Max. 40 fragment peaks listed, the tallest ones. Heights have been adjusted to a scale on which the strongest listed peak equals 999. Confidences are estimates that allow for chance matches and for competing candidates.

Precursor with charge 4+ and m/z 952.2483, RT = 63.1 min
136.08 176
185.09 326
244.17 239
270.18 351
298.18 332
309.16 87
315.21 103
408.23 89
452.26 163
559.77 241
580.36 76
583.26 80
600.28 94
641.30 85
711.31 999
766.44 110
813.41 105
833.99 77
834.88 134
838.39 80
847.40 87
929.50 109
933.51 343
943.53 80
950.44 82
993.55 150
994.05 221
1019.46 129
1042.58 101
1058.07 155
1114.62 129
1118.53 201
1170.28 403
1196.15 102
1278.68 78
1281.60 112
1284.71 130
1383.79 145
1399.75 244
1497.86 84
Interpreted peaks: y2 +PK = 244.17, y3 +A = 315.21, y4 +H = 452.26, y5 +K = 580.36, y6 +W = 766.44, y7 +Y = 929.50, y8 +L = 1042.58, y10 +LE = 1284.71, y11 +V = 1383.79, y14(2+) +GII = 833.99, y17(2+) +TSM = 993.55, y18(2+) +E = 1058.07, y19(2+) +L = 1114.62, y20(2+) +Y = 1196.15, y24(2+) = 1399.75, y24(3+) = 933.51, y30(3+) = 1170.28, b2 +[Acetyl]-AA = 185.09, b3 +I = 298.18, a3 = 270.18, internal-PPN = 309.16, internal-PPNV = 408.23, internal-PPDSW = 583.26, internal-PPDSWQ = 711.31, Y immonium = 136.08, y17(2+) M+1 = 994.05
Candidate peptides:
- [Acetyl]-AAIPPDSWQPPNVYLETSMGIIVLELYWKHAPK	99%
Modified residues: acetylation on the N-terminus
Formula: C180H269N41O48S
Error: +1.4 ppm
Intensity explained: 77%
Bonds covered: 17 of 32
Measured neutral mass: 3804.964 Da

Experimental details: Derived from Homo sapiens. Digested with trypsin. Which fragmentation method? HCD.